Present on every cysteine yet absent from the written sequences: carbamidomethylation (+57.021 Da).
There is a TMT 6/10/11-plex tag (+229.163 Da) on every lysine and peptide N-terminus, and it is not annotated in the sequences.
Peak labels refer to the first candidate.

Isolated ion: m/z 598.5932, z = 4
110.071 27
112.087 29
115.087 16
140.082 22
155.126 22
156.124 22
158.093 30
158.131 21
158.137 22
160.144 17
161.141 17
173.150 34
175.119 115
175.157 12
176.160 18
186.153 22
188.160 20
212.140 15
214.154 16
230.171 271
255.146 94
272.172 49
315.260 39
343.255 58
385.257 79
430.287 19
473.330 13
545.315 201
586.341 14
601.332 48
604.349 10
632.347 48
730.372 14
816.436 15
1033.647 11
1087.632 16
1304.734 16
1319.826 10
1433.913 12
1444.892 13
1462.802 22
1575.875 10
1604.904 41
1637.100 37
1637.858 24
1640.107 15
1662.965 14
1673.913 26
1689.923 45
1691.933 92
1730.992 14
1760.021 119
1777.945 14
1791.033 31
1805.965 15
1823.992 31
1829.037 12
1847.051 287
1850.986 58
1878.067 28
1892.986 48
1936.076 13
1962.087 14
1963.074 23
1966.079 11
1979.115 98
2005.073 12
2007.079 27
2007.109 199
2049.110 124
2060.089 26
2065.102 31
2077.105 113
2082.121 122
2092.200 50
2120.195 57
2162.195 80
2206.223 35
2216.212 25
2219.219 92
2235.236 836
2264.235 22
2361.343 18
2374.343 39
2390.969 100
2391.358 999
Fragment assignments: 112.087 = imm(R-NH3), 158.093 = y1-NH3, 175.119 = y1, 230.171 = whole tag, 255.146 = y2-NH3, 272.172 = y2, 315.260 = a1, 343.255 = b1, 385.257 = y3, 430.287 = b2, 545.315 = b3, 601.332 = y5, 604.349 = a4, 632.347 = b4, 730.372 = y6, 816.436 = b6, 1087.632 = y7, 1304.734 = b8, 1444.892 = y8, 1662.965 = y10, 1760.021 = y11, 1791.033 = b10, 1829.037 = y12-H2O, 1847.051 = y12, 1878.067 = b11, 1962.087 = y13, 1963.074 = y13+i, 1979.115 = a12, 2007.109 = b12, 2049.110 = y14, 2092.200 = a13, 2120.195 = b13, 2391.358 = prec
Putative peptide: LSDSPSMKKESELPR
Assignment confidence: confident, 99%
Modified residues: only the fixed ones
Elemental formula: C95[13C]12H182N23[15N]3O32S
Calculated mass: 2390.3448 Da
Precursor mass error: -0.5 ppm
Matched intensity: 57%
Cleavages seen: 14 of 14
Protein: Polymerase delta-interacting protein 3 (POLDIP3, Q9BY77)
Residues: 365-379
Protein's organism: Homo sapiens
Precursor neutral mass: 2390.344 Da
Order not shown by the fragments: none

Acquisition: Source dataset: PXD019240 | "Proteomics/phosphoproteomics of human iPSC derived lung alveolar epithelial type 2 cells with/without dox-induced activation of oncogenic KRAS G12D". Sample from Homo sapiens. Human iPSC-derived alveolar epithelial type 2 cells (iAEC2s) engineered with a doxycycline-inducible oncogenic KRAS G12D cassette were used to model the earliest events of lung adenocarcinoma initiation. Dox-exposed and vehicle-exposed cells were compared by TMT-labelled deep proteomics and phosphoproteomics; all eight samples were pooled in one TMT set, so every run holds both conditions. The sample: strain: iPSC line with NKX2-1 GFP and SFTPC tdTomato reporters; material: iPSC-derived alveolar epithelial type 2 cells; genotype: doxycycline-inducible KRAS G12D in AAVS1; extract: whole proteome; tmt mix: doxycycline vs vehicle. Cleaved with trypsin. The spectra were recorded on Q Exactive HF-X. These are deconvoluted peaks, so an ion of higher charge, the precursor included, can appear at its 1+ m/z.